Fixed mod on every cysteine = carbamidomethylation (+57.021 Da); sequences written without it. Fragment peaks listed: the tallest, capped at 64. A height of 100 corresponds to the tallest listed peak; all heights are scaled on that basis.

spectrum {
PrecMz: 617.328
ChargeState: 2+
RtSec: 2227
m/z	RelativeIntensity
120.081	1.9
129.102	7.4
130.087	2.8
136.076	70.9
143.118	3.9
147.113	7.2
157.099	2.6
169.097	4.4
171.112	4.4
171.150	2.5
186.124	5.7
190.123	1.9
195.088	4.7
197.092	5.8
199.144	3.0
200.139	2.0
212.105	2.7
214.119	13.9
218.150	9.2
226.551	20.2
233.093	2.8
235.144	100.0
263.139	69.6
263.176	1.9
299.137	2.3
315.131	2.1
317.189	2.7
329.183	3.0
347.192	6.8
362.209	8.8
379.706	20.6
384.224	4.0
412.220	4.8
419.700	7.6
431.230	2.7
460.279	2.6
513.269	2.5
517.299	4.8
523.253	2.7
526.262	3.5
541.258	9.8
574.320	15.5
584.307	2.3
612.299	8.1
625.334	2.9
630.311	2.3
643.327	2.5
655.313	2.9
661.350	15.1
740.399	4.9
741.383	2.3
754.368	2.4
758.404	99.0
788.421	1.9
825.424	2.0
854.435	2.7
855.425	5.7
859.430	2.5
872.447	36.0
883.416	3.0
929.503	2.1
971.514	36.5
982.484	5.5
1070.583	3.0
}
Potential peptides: {"YVVNPSGGLEAK": "99%"}
PTMs: none
Elemental formula: C55H88N14O18
Calculated mass: 1232.6401 Da
Matched intensity: 84%
Backbone bonds with an ion: 11 of 11
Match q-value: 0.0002
Source protein: Thiolase-like protein (FOMPIDRAFT_1124121, S8E890)
Position in protein: 342-353
Measured neutral mass: 1232.641 Da
Residues the ladder does not order: none
Ion assignments:
ion	m/z
y1-H2O	129.10
y1-NH3	130.09
Y immonium	136.08
int GL-CO	143.12
y1	147.11
int GL	171.11
int VV-CO	171.15
int VN-CO	186.12
int VV	199.14
y2-H2O	200.14
int NP	212.11
int VN	214.12
y2	218.15
a2	235.14
b2	263.14
int NPS	299.14
y3-H2O	329.18
y3	347.19
b3	362.21
y8++	379.71
int PSGGL	412.22
y4	460.28
y5	517.30
int PSGGLE	541.26
y6	574.32
y7	661.35
y8-H2O	740.40
y8-NH3	741.38
y8	758.40
y9-H2O	854.44
y9-NH3	855.43
y9	872.45
y10	971.51
y11	1070.58

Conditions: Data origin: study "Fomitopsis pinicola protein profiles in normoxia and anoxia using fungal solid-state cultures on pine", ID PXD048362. The sample was taken from Fomitopsis pinicola. Digest: trypsin. Mass spectrometer used: Orbitrap Exploris 480.